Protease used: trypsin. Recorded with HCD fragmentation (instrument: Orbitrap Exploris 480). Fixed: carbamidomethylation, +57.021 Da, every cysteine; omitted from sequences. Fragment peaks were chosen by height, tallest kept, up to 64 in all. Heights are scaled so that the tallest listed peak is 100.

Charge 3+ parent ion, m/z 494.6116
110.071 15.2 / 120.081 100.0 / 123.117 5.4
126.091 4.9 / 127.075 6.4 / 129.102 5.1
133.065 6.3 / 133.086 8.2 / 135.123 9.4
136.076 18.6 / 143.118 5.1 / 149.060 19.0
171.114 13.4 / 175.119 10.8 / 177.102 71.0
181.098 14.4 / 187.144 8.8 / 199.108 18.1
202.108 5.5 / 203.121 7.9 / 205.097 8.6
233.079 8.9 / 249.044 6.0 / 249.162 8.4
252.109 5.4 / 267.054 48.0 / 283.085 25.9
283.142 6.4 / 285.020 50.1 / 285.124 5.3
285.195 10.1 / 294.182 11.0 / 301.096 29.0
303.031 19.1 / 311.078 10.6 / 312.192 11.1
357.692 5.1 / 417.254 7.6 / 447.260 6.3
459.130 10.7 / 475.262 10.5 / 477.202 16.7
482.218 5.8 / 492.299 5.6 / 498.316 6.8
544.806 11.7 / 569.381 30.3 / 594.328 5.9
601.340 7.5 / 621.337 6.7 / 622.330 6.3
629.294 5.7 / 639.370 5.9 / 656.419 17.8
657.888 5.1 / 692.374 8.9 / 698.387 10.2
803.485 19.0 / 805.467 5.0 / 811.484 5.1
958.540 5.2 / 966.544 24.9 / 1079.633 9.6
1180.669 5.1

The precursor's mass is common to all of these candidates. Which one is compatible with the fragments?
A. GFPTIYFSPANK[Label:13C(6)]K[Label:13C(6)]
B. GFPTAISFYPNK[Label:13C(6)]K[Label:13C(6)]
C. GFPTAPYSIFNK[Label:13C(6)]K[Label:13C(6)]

(A)
b and y ions with a match: 9 for A, 4 for B and 4 for C.

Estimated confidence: very strong
Annotation: 569.381 (y5); 285.195 (y5²⁺); 656.419 (y6); 803.485 (y7); 966.544 (y8); 1079.633 (y9); 1180.669 (y10); 639.370 (y11²⁺); 205.097 (b2); 135.123 (y1-H2O); 475.262 (y8-NH3²⁺); 177.102 (a2); 283.142 (int(PAN)); 294.182 (int(PTI-H2O)); 312.192 (int(PTI)); 417.254 (int(PANK[Label:13C(6)])); 120.081 (imm. F); 136.076 (imm. Y)